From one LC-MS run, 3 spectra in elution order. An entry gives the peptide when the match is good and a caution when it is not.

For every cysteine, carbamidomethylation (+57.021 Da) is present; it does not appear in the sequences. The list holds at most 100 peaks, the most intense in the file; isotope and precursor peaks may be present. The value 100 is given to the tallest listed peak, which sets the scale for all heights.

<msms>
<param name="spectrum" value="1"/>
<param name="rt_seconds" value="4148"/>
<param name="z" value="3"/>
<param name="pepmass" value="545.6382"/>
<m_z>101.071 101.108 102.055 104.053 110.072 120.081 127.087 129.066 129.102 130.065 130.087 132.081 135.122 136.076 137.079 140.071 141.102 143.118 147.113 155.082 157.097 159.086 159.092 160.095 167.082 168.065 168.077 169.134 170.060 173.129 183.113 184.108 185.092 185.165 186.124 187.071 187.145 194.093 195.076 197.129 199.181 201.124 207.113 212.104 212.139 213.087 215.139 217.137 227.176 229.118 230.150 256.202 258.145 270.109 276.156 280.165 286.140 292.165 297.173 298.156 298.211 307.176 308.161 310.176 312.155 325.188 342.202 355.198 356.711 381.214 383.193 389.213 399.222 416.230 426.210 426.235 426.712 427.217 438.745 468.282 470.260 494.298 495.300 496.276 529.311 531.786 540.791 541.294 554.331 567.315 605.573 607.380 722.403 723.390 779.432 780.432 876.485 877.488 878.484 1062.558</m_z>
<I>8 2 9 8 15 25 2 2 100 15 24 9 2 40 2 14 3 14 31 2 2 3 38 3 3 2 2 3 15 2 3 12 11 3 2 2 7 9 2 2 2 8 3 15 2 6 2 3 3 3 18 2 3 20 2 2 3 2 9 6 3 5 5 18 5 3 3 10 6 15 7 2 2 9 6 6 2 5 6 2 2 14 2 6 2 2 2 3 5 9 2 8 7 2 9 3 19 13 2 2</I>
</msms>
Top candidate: QTITKWPGDILAYK isolated at M+1 99%
Monoisotopic mass: 1632.8875 Da; Precursor neutral mass: 1633.893 Da (M+1 peak)
Peak identities: 101.07 a1, 101.11 immonium K, 129.10 y1-18, 130.09 y1-17, 136.08 immonium Y, 137.08 immonium Y iso1, 147.11 y1, 159.09 immonium W, 160.10 immonium W iso1, 212.10 b2-18, 213.09 b2-17, 270.11 internal PGD, 286.14 internal GDI, 292.17 y2-18, 298.21 internal ILA, 310.18 y2, 325.19 b3-18, 342.20 internal DIL, 381.21 y3, 383.19 internal PGDI, 399.22 internal GDIL, 416.23 internal TKW, 426.24 b4-18, 438.75 y8^2+, 494.30 y4, 495.30 y4 iso1, 496.28 internal PGDIL, 529.31 internal ITKW, 531.79 y9^2+, 554.33 b5-18, 567.32 internal PGDILA, 607.38 y5, 722.40 y6, 779.43 y7, 780.43 y7 iso1, 876.49 y8, 877.49 y8 iso1, 878.48 y8 iso2, 1062.56 y9

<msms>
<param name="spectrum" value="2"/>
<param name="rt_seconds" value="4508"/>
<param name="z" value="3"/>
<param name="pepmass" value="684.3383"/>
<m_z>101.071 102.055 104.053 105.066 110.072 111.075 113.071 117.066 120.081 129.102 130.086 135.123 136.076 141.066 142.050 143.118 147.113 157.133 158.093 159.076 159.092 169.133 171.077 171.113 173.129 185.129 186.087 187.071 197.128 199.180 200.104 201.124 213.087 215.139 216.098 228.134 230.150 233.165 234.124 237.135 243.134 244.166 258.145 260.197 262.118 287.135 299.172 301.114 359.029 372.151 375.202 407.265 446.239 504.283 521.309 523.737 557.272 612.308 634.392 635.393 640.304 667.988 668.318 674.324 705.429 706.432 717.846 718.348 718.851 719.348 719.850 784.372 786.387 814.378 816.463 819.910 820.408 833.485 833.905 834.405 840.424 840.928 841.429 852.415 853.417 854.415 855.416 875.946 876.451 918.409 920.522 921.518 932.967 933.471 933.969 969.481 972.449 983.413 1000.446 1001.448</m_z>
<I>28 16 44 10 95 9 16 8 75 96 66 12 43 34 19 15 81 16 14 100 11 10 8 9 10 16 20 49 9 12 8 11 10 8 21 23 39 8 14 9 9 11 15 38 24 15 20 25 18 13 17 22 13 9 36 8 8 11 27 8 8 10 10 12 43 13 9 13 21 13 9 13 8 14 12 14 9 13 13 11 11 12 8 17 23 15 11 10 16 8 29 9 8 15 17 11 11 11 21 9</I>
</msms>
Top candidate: N(+0.98)ANAQERSGAMSQALNFIK 65% or NAN(+0.98)AQERSGAMSQALNFIK 30%
The peaks do not settle the modification site.
Precursor neutral mass: 2049.993 Da
Peak identities for the leading candidate: 101.07 immonium Q, 102.06 immonium E, 104.05 immonium M, 120.08 immonium F, 129.10 y1-18, 130.09 y1-17, 147.11 y1, 159.08 a2, 187.07 b2, 216.10 internal SGA, 260.20 y2, 287.14 internal SQA, 299.17 internal ALN, 301.11 b3, 372.15 b4, 375.20 internal LNF, 407.27 y3, 446.24 internal ALNF, 504.28 y4-17, 521.31 y4, 634.39 y5, 635.39 y5 iso1, 705.43 y6, 706.43 y6 iso1, 816.46 y7-17, 833.49 y7, 840.42 y15^2+, 840.93 y15^2+ iso1, 841.43 y15^2+ iso2, 875.95 y16^2+, 876.45 y16^2+ iso1, 920.52 y8, 921.52 y8 iso1, 932.97 y17^2+, 933.47 y17^2+ iso1, 933.97 y17^2+ iso2, 972.45 a10, 983.41 b10-17, 1000.45 b10, 1001.45 b10 iso1

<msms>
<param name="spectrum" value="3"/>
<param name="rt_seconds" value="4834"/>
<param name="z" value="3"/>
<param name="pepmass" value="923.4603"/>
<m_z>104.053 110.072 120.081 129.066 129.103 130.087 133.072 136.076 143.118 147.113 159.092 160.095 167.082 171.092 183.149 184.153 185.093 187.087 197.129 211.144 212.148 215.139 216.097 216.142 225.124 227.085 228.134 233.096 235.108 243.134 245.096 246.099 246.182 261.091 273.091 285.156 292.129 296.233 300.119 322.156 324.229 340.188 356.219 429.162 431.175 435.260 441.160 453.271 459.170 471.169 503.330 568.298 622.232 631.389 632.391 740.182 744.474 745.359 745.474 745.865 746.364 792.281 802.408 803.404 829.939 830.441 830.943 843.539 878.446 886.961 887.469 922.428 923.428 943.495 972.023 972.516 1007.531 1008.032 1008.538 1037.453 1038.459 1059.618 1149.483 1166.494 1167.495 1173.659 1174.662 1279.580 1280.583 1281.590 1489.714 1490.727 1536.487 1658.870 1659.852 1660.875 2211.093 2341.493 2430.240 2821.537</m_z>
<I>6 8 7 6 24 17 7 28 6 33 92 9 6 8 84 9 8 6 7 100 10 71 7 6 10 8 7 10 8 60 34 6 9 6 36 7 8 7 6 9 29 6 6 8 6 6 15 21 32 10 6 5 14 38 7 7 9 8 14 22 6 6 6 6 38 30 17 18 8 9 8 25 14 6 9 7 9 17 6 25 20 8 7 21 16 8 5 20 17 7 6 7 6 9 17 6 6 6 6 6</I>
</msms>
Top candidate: KEM(+15.99)WYAGINPSDSVNSEVLGATRVK isolated at M+1 98%
Monoisotopic mass: 2766.3647 Da; Precursor neutral mass: 2767.359 Da (M+1 peak)
Peak identities: 104.05 immonium M, 129.10 y1-18, 130.09 y1-17, 136.08 immonium Y, 147.11 y1, 159.09 immonium W, 160.10 immonium W iso1, 246.18 y2, 285.16 internal GIN, 292.13 internal YAG, 300.12 internal PSD, 503.33 y4, 631.39 y6, 632.39 y6 iso1, 744.47 y7, 745.47 y7 iso1, 829.94 y16^2+, 830.44 y16^2+ iso1, 830.94 y16^2+ iso2, 843.54 y8, 878.45 y17-17^2+, 886.96 y17^2+, 887.47 y17^2+ iso1, 943.50 y18^2+, 972.02 y19^2+, 972.52 y19^2+ iso1, 1007.53 y20^2+, 1008.03 y20^2+ iso1, 1008.54 y20^2+ iso2, 1059.62 y10, 1173.66 y11, 1174.66 y11 iso1, 1658.87 y16

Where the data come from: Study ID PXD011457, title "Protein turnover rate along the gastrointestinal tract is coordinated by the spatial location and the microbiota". This one is from Mus musculus. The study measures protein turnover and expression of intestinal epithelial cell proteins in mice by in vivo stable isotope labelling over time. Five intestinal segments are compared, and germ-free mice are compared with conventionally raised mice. Conditions of this sample: fraction: SAX fraction pH 3. The proteins had been digested by trypsin. Acquired with HCD fragmentation.